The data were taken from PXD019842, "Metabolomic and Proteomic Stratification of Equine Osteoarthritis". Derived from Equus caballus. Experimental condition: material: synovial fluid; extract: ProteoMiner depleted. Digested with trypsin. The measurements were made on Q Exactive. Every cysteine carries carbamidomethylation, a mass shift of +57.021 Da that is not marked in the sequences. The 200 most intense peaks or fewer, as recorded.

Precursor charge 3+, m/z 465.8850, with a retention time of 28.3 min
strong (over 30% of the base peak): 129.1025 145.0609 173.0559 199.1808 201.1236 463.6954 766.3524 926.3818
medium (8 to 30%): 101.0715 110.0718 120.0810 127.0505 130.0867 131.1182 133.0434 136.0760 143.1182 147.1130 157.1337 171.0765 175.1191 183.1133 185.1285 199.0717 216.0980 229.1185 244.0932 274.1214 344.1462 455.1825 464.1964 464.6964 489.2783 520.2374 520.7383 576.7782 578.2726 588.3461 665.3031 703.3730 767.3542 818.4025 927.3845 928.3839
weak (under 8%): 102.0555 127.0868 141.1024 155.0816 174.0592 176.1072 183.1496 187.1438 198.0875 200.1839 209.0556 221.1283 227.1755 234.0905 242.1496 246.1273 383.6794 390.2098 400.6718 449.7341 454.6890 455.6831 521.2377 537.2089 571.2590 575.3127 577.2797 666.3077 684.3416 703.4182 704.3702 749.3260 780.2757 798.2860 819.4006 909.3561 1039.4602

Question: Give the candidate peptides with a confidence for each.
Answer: {"DGALICTSCRDK": "99%"}

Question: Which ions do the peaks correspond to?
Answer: 129.10: y1-H2O | 130.09: y1-NH3 | 133.04: imm(C(cam)) | 145.06: a2 | 147.11: y1 | 157.13: AL-CO internal | 173.06: b2 | 174.06: b2 isotope | 185.13: AL internal | 199.18: LI-CO internal | 200.18: LI-CO internal isotope | 216.10: a3 | 227.18: LI internal | 242.15: GAL internal | 244.09: b3 | 246.13: IC-CO internal | 274.12: IC internal | 383.68: y6^2+ | 454.69: y7-H2O^2+ | 455.18: y7-NH3^2+ | 455.68: y7-NH3^2+ isotope | 463.70: y7^2+ | 464.20: y7^2+ isotope | 464.70: y7^2+ 2nd isotope | 520.24: y8^2+ | 520.74: y8^2+ isotope | 521.24: y8^2+ 2nd isotope | 576.78: y9^2+ | 577.28: y9^2+ isotope | 578.27: y4 | 665.30: y5 | 666.31: y5 isotope | 749.33: y6-NH3 | 766.35: y6 | 767.35: y6 isotope | 909.36: y7-NH3 | 926.38: y7 | 927.38: y7 isotope | 928.38: y7 2nd isotope | 1039.46: y8